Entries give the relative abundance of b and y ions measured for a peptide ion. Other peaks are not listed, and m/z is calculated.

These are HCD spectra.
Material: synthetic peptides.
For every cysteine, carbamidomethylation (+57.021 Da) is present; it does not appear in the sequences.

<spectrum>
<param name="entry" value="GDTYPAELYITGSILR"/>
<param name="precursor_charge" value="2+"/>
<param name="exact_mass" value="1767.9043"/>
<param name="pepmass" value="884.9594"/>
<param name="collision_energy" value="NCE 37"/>
<mz>1495.816 1332.752 1235.699 1164.662 1035.620 922.536 759.472 646.388 545.341 488.319 437.167 401.287 288.203 274.103 175.119 173.056</mz>
<rel>1 100 23 23 37 55 37 38 18 4 1 3 6 40 22 8</rel>
<ann>"y13" "y12" "y11" "y10" "y9" "y8" "y7" "y6" "y5" "y4" "b4" "y3" "y2" "b3" "y1" "b2"</ann>
</spectrum>

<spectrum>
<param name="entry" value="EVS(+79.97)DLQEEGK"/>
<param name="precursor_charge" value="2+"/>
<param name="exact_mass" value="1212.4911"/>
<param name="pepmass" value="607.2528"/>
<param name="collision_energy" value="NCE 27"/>
<mz>985.387 818.389 703.362 590.278 511.144 462.219 396.117 352.185 333.177 229.118 204.134 147.113</mz>
<rel>62 26 57 99 4 100 3 4 51 18 83 14</rel>
<ann>"y8" "y7" "y6" "y5" "b4" "y4" "b3" "y6^2" "y3" "b2" "y2" "y1"</ann>
</spectrum>

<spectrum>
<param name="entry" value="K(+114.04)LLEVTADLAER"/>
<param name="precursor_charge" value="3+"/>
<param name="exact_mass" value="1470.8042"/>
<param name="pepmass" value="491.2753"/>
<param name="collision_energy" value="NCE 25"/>
<mz>984.536 874.463 869.509 798.472 775.394 697.424 674.347 649.354 615.340 603.310 598.356 492.772 488.283 469.313 399.740 388.201 375.199 356.229 337.677 304.162 302.158 299.682 244.645 175.119</mz>
<rel>23 4 7 26 34 63 80 2 2 100 45 7 50 10 14 10 70 11 3 14 4 4 6 8</rel>
<ann>"b8" "y8" "b7" "b6" "y7" "b5" "y6" "b11^2" "y11^2" "y5" "b4" "b8^2" "y4" "b3" "b6^2" "y7^2" "y3" "b2" "y6^2" "y2" "y5^2" "b4^2" "y4^2" "y1"</ann>
</spectrum>

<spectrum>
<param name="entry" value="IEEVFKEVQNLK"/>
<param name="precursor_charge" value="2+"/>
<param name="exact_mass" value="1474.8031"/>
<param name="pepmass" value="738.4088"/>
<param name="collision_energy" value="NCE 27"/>
<mz>1362.726 1329.705 1233.684 1216.621 1104.641 1102.578 1005.573 974.519 875.451 858.504 746.408 730.409 681.867 665.356 618.313 617.346 601.367 552.824 551.793 503.290 502.298 487.763 471.245 429.756 374.240 372.177 260.197 243.134 147.113</mz>
<rel>3 7 19 11 16 8 61 11 12 43 6 62 53 4 11 100 22 24 4 10 15 1 30 3 18 78 15 60 21</rel>
<ann>"y11" "b11" "y10" "b10" "y9" "b9" "y8" "b8" "b7" "y7" "b6" "y6" "y11^2" "b11^2" "b5" "y10^2" "y5" "y9^2" "b9^2" "y8^2" "y4" "b8^2" "b4" "y7^2" "y3" "b3" "y2" "b2" "y1"</ann>
</spectrum>

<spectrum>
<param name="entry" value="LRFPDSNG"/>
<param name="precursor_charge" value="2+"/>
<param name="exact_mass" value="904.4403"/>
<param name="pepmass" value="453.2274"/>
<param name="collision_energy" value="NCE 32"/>
<mz>830.416 792.363 716.373 636.262 629.341 489.194 417.261 358.690 315.174 270.192 190.082</mz>
<rel>2 2 31 2 100 2 46 6 8 42 8</rel>
<ann>"b7" "y7" "b6" "y6" "b5" "y5" "b3" "b6^2" "b5^2" "b2" "y2"</ann>
</spectrum>

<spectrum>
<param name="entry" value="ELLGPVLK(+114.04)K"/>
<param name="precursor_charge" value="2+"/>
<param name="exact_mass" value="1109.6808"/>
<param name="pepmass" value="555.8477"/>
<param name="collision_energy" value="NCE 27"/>
<mz>868.561 755.477 698.456 609.361 601.403 502.335 491.326 434.784 413.239 389.251 378.242 356.218 349.732 243.134 147.113</mz>
<rel>42 100 64 2 5 20 2 26 6 15 18 9 31 50 19</rel>
<ann>"y7" "y6" "y5" "b6" "y4" "y3" "y8^2" "y7^2" "b4" "y2" "y6^2" "b3" "y5^2" "b2" "y1"</ann>
</spectrum>

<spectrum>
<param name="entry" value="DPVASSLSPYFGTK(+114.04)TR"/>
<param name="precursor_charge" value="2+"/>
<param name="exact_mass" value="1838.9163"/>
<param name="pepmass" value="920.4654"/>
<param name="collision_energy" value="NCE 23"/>
<mz>1528.775 1457.738 1370.706 1283.674 1170.590 1164.557 1083.558 1017.489 986.505 862.952 823.442 814.426 764.891 757.373 729.373 676.374 670.341 642.341 557.257 518.305 470.225 383.193 312.155 276.167 213.087 175.119</mz>
<rel>9 21 14 18 78 4 100 5 2 22 6 3 11 40 6 13 22 5 9 3 15 21 13 2 3 2</rel>
<ann>"y13" "y12" "y11" "y10" "y9" "b11" "y8" "b10" "y7" "y15^2" "y6" "y14^2" "y13^2" "b8" "y12^2" "y5" "b7" "y10^2" "b6" "y3" "b5" "b4" "b3" "y2" "b2" "y1"</ann>
</spectrum>